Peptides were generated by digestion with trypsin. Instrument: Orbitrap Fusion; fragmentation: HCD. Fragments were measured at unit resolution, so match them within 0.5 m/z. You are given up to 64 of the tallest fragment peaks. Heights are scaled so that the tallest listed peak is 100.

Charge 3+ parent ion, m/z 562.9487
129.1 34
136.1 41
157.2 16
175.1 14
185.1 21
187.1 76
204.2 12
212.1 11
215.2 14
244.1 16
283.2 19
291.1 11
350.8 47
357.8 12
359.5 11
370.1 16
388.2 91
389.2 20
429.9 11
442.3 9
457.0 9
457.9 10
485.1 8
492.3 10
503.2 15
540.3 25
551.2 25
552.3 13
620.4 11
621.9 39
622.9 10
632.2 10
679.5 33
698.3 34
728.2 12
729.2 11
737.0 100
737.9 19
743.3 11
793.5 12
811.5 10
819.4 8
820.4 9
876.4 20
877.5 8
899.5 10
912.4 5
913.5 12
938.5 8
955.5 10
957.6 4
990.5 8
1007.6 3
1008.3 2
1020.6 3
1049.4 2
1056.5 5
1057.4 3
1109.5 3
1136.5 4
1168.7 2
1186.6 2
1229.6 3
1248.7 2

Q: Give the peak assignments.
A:
mz,ion
204.2,y2
291.1,y3
388.2,y4
551.2,y5
698.3,y6
811.5,y7
955.5,y9
1056.5,y10
244.1,b2
503.2,b5
819.4,b8
876.4,b9
1136.5,b11
129.1,y1-H2O
370.1,y4-H2O
938.5,y9-NH3
485.1,b5-H2O
136.1,Imm-Y
389.2,y4 isotope
877.5,b9 isotope
1057.4,y10 isotope

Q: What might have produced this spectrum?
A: KDTGTQTSGLFYPSGK
Reliability: 0.99

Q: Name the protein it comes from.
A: Double zinc ribbon and ankyrin repeat-containing protein 1 (Dzank1, Q8C008), residues 455 to 470.

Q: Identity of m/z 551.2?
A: Ion: y5. m/z: 551.2. Corresponds to the last 5 residues (YPSGK), charge 1+.

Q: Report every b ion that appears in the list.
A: b2, b5, b8, b9 and b11.

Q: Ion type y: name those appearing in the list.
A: y2, y3, y4, y5, y6, y7, y9 and y10.